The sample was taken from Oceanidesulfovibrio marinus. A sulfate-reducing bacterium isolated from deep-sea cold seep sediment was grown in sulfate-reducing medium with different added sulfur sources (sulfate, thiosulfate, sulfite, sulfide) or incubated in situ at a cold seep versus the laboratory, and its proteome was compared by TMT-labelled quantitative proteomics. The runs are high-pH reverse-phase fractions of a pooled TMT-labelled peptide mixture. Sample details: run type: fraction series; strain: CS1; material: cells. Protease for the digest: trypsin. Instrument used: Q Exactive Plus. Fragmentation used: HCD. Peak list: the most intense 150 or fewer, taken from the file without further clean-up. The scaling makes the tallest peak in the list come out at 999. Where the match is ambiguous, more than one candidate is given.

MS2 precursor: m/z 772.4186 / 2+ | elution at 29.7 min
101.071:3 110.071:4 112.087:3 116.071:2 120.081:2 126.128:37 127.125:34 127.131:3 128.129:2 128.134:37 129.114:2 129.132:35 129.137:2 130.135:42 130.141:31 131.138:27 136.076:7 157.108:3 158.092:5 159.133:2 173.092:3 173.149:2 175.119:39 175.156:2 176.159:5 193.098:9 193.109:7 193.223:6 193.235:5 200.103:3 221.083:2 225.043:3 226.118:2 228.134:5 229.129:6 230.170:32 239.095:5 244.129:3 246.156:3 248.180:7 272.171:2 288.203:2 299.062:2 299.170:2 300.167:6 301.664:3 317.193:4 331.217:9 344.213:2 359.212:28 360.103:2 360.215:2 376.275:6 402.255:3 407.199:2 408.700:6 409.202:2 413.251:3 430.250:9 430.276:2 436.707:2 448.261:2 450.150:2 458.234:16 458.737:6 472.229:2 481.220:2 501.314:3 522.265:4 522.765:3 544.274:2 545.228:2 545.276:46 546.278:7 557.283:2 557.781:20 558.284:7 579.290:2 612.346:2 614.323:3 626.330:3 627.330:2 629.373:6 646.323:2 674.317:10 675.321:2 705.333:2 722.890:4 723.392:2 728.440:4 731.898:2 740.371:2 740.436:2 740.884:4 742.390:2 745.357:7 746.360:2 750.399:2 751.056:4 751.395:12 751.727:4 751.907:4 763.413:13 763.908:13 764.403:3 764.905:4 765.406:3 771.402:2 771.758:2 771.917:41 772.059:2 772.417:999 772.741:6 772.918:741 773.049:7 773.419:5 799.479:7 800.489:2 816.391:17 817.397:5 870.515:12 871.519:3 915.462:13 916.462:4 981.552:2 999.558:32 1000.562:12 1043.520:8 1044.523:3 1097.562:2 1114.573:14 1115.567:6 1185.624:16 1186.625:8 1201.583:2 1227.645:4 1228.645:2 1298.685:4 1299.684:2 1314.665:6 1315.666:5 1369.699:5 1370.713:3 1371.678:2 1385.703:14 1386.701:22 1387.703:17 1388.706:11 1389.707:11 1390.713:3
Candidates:
- (tmt)-EADEAAVQALAAR 99%
PTMs: a TMT 6/10/11-plex tag on the N-terminus
Error: +1.4 ppm
Share of listed intensity explained: 85%
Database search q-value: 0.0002
Measured neutral mass: 1542.823 Da
Assignments: 101.071 -> Q immonium; 112.087 -> R-17 immonium; 126.128 -> reporter ion; 127.125 -> reporter ion; 127.131 -> reporter ion; 128.129 -> reporter ion; 128.134 -> reporter ion; 129.114 -> R immonium; 129.132 -> reporter ion; 129.137 -> reporter ion; 130.135 -> reporter ion; 130.141 -> reporter ion; 131.138 -> reporter ion; 157.108 -> y(1)-18; 158.092 -> y(1)-17; 175.119 -> y(1); 200.103 -> internal-QA; 228.134 -> internal-VQ; 229.129 -> y(2)-17; 230.170 -> tag ion; 246.156 -> y(2); 299.170 -> internal-AVQ; 300.167 -> y(3)-17; 317.193 -> y(3); 331.217 -> a(1); 359.212 -> b(1); 360.215 -> b(1) isotope; 402.255 -> a(2); 413.251 -> y(4)-17; 430.250 -> b(2); 430.276 -> y(4); 501.314 -> y(5); 545.276 -> b(3); 546.278 -> b(3) isotope; 612.346 -> y(6)-17; 629.373 -> y(6); 646.323 -> a(4); 674.317 -> b(4); 675.321 -> b(4) isotope; 728.440 -> y(7); 745.357 -> b(5); 746.360 -> b(5) isotope; 763.413 -> precursor-18(2+); 763.908 -> precursor-18(2+) isotope; 772.417 -> precursor(2+); 772.918 -> precursor(2+) isotope; 773.419 -> precursor(2+) 2nd isotope; 799.479 -> y(8); 800.489 -> y(8) isotope; 816.391 -> b(6); 817.397 -> b(6) isotope; 870.515 -> y(9); 871.519 -> y(9) isotope; 915.462 -> b(7); 916.462 -> b(7) isotope; 981.552 -> y(10)-18; 999.558 -> y(10); 1000.562 -> y(10) isotope; 1043.520 -> b(8); 1044.523 -> b(8) isotope; 1097.562 -> y(11)-17; 1185.624 -> y(12); 1186.625 -> y(12) isotope; 1227.645 -> b(10); 1228.645 -> b(10) isotope; 1298.685 -> b(11); 1299.684 -> b(11) isotope